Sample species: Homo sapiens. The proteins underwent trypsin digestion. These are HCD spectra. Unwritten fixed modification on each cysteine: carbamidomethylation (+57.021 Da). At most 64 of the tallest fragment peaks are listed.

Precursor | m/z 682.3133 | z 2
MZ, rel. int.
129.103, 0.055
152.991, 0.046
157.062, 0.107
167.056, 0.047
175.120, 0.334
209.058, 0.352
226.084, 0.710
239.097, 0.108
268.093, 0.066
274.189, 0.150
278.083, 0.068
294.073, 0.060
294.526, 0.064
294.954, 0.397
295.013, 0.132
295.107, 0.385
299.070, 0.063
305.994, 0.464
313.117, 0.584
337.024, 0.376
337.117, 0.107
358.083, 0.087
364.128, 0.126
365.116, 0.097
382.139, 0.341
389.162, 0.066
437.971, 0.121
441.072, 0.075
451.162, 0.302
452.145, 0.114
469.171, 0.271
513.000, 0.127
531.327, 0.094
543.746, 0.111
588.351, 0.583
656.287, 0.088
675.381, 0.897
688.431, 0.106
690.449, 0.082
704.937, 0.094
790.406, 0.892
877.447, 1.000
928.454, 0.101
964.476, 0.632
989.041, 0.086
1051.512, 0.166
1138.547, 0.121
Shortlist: {"(-17.03)-QNSSSSDSGGSIVR": "high"}
Mods: cyclisation to pyroglutamate on the N-terminus | Formula: C52H86N18O25 | Precursor mass error: +8.0 ppm | Explained intensity: 66% | Backbone bonds with an ion: 10 of 13 | Taxon: Homo sapiens | Neutral mass: 1362.612 Da
Labelled peaks: {"175.12": "y1", "209.06": "b2-NH3", "226.08": "b2", "274.19": "y2", "295.11": "b3-H2O", "313.12": "b3", "382.14": "b4-H2O", "469.17": "b5-H2O", "531.33": "y5", "588.35": "y6", "675.38": "y7", "790.41": "y8", "877.45": "y9", "964.48": "y10", "1051.51": "y11", "1138.55": "y12"}